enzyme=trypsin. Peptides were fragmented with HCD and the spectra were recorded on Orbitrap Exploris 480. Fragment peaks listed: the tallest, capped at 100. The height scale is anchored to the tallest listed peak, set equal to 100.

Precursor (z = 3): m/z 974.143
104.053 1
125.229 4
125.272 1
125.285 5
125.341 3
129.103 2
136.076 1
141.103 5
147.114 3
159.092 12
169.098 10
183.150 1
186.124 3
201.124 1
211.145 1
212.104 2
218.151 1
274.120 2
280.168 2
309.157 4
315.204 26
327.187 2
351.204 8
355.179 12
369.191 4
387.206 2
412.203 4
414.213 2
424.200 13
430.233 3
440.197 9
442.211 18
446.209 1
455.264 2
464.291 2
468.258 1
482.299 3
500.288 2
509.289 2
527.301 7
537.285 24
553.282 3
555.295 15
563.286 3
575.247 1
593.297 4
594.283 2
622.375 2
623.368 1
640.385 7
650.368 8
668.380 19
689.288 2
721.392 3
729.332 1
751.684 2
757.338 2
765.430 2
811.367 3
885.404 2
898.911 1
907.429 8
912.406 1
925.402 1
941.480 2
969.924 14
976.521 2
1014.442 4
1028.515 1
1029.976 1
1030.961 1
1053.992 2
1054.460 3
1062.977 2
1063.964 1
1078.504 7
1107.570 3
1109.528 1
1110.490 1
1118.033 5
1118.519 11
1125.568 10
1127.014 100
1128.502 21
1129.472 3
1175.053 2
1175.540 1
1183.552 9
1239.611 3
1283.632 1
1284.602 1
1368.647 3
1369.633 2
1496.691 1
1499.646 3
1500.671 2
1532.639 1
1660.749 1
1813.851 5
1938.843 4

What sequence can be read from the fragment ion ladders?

Taking the precursor at m/z 974.143 with its charge of 3+, we get a neutral mass of 2919.407 Da.

y-ion ladder, read starting at the C-terminus, from H2O plus a proton (19.018):
y1 147.114: +128.096 = K
y2 218.151: +71.037 = A
y3 315.204: +97.053 = P
y4 430.233: +115.029 = D
y5 593.297: +163.064 = Y
y6 721.392: +128.095 = K
y8 941.480: +220.088 = a gap (could be G + Y, in either order)
y9 1028.515: +87.035 = S
y10 1125.568: +97.053 = P
y11 1239.611: +114.043 = N
y12 1368.647: +129.036 = E
y 1813.851: +445.204 = unidentified residues
Remainder from the last y ion to MH+: 1106.56 = unidentified residues

b series, reading in from the N-terminus, initial value a proton (1.007):
b2 169.098: +168.091 = a gap (could be A + P, in either order)
b3 355.179: +186.081 = W
b4 442.211: +87.032 = S
b5 555.295: +113.084 = L/I
b6 668.380: +113.085 = L/I
b7 765.430: +97.050 = P
b9 976.521: +211.091 = a gap (could be N + P, in either order)
b10 1107.570: +131.049 = M

From these steps alone: <168.091>WSLLP<211.091>M<445.204>ENPS<220.088>KYDPAK. Each L may be isoleucine.

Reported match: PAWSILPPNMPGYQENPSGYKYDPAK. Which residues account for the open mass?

- PA: calculated 168.090, observed 168.091
- PN: calculated 211.096, observed 211.091
- PGYQ: calculated 445.196, observed 445.204
- GY: calculated 220.085, observed 220.088
The peptide's calculated mass is 2919.390 Da.

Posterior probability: 99%
Ions assigned:
ion	m/z
y1 +K	147.114
y2 +A	218.151
y3 +P	315.204
y4 +D	430.233
y5 +Y	593.297
y6 +K	721.392
y8 +GY	941.480
y9 +S	1028.515
y10 +P	1125.568
y10^2+	563.286
y11 +N	1239.611
y12 +E	1368.647
y16	1813.851
y16^2+	907.429
y18^2+ +NM	1029.976
y19^2+ +P	1078.504
y20^2+ +P	1127.014
y23^2+ +SIL	1283.632
b2 +PA	169.098
b3 +W	355.179
b4 +S	442.211
b5 +I	555.295
b6 +L	668.380
b7 +P	765.430
b9 +PN	976.521
b10 +M	1107.570
y1-18	129.103
y2-17	201.124
y16-17^2+	898.911
y20-17^2+	1118.519
y21-17^2+	1175.053
b4-18	424.200
b5-18	537.285
b6-18	650.368
a2	141.103
a3	327.187
a4	414.213
a5	527.301
a6	640.385
internal LP-28	183.150
internal LP	211.145
internal PN	212.104
internal WS	274.120
internal PPN	309.157
internal WSI-18	369.191
internal WSI	387.206
internal PPNM	440.197
internal PGYQ	446.209
internal WSIL	500.288
internal PGYQE	575.247
internal PGYQEN	689.288
M immonium	104.053
Y immonium	136.076
W immonium	159.092